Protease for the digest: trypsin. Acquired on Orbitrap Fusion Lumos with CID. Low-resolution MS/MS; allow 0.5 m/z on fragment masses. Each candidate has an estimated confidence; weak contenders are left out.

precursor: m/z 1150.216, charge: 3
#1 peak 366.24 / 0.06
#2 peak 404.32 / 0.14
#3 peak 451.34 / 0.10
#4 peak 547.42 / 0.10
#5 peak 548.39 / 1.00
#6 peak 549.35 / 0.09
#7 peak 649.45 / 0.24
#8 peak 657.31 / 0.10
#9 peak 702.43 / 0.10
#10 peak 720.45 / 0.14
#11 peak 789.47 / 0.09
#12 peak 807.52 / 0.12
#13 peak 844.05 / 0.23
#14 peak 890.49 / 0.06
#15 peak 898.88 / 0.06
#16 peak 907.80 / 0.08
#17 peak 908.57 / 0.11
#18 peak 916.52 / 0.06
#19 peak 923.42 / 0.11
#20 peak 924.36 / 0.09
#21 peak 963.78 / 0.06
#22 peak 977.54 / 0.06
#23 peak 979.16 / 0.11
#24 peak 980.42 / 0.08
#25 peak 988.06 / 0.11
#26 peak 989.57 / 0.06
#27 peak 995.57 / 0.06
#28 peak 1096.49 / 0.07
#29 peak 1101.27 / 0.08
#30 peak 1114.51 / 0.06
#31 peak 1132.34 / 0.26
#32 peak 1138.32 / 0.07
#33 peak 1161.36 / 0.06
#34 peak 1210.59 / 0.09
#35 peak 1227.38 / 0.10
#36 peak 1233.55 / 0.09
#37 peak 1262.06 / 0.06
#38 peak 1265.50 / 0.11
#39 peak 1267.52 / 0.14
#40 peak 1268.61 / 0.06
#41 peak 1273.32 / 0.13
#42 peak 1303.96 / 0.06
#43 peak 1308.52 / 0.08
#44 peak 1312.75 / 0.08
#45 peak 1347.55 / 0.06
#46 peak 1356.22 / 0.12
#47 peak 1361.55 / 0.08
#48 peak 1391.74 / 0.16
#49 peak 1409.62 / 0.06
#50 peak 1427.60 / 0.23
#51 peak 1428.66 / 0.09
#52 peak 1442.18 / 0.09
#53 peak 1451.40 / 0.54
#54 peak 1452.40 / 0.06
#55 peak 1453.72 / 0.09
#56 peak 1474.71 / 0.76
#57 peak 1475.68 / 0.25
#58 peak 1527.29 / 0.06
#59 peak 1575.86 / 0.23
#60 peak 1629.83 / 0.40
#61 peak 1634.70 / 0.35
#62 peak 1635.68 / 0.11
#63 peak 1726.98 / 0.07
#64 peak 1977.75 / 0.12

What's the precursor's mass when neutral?
3447.626 Da, from (m/z − 1.00728) × 3.

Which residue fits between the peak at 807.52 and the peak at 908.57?
Measured gap 101.05 versus residue mass 101.05: a match to threonine (T).

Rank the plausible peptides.
[TMTpro]-VPDDDEEEQIC[Carbamidomethyl]PFVEDMTSTSATPK[TMTpro] [secure]

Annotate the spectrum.
- 366.24: b4++
- 404.32: b1
- 451.34: y1
- 548.39: y2
- 549.35: y2 M+1
- 649.45: y3
- 702.43: y4-H2O
- 720.45: y4
- 789.47: y5-H2O
- 807.52: y5
- 890.49: y6-H2O
- 907.80: y14++
- 908.57: y6
- 977.54: y7-H2O
- 979.16: y15-H2O++
- 980.42: b14-H2O++
- 988.06: y15++
- 989.57: b14++
- 995.57: y7
- 1096.49: y8
- 1210.59: y9-NH3
- 1227.38: b18++
- 1233.55: b8
- 1262.06: b19-H2O++
- 1312.75: b20-H2O++
- 1356.22: b21-H2O++
- 1361.55: b9
- 1391.74: b22-H2O++
- 1442.18: b23-H2O++
- 1451.40: b23++
- 1453.72: y11-H2O
- 1474.71: b10 or y23++
- 1634.70: b11
- 1635.68: b11 M+1

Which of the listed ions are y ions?
y1, y2, y3, y4, y5, y6, y7, y8, y14 and y15.

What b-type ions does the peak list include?
b1, b4, b8, b9, b11, b14, b18 and b23.

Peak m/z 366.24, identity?
At m/z 366.24 the ion is b4++, which denotes the first 4 residues (VPDD), charge 2+.

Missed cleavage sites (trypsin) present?
There are none.